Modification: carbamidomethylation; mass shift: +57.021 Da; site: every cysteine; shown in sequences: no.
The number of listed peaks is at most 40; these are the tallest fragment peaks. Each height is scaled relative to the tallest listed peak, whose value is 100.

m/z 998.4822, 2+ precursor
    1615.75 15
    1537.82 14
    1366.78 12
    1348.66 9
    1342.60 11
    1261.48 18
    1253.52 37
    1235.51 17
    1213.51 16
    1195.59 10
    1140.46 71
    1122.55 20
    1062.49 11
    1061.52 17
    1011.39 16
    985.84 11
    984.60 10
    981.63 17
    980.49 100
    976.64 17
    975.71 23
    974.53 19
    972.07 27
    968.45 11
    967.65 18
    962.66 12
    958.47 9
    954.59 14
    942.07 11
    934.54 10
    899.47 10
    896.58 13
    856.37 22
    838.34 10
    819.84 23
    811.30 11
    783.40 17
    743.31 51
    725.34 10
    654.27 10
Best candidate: LD[-18.0106]FTGNLIEDIEDGTFSK
Probability correct: 65%
Other contenders: LDFT[-18.0106]GNLIEDIEDGTFSK - 20%
The peaks do not settle the modification site.
Protein match: Mimecan (OGN, P20774)
Fragment assignments (best match): 1140.46 y10, 743.31 b7, 1253.52 y11, 819.84 y15^2, 856.37 b8, 783.40 y7, 1235.51 y11-H2O, 1011.39 y9, 1213.51 b11, 1615.75 b15, 1537.82 y14, 896.58 y8, 1366.78 y12, 942.07 y17^2, 1342.60 b12, 654.27 y6, 838.34 b8-H2O, 1195.59 b11-H2O, 725.34 b7-H2O, 1348.66 y12-H2O

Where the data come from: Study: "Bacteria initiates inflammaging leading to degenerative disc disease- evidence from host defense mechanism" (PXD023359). The sample originates from Homo sapiens. Conditions of this sample: clinical group: herniated disc. The sample was digested using trypsin. The mass spectrometer used was LTQ Orbitrap Velos, with CID as the fragmentation method. Low-resolution MS/MS; allow 0.5 m/z on fragment masses.